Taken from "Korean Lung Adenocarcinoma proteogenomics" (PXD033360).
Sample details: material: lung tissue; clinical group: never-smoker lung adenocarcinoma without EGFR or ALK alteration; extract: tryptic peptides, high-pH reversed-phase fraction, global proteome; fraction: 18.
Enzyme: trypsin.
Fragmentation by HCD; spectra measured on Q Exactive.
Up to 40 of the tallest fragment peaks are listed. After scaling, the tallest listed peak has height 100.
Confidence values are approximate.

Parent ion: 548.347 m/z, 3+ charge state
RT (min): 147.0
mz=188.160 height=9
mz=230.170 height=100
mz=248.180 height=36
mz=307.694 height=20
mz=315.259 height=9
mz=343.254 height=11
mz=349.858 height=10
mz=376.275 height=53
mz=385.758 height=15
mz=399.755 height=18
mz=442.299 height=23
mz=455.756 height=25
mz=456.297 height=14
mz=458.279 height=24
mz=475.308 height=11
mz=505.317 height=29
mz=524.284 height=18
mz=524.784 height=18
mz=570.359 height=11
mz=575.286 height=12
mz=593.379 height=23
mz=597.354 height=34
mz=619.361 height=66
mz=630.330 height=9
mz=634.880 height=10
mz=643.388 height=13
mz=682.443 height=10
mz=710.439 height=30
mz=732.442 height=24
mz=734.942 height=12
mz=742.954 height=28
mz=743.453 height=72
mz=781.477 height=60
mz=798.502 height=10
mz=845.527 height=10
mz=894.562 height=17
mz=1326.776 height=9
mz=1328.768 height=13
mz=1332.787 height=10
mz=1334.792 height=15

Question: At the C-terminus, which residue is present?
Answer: Lysine (K)

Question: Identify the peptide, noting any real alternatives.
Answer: [TMT6plex]-IDRLALLNEK[TMT6plex], probability 0.99

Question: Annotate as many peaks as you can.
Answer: 376.275 -> y1, 505.317 -> y2, 619.361 -> y3, 732.442 -> y4, 845.527 -> y5, 593.379 -> y8++, 343.254 -> b1, 458.279 -> b2, 307.694 -> b3++, 798.502 -> b5, 399.755 -> b5++, 456.297 -> b6++, 597.354 -> b3-NH3, 710.439 -> b4-NH3, 781.477 -> b5-NH3, 894.562 -> b6-NH3, 315.259 -> a1, 230.170 -> cleaved tag

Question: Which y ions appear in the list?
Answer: y1, y2, y3, y4, y5 and y8.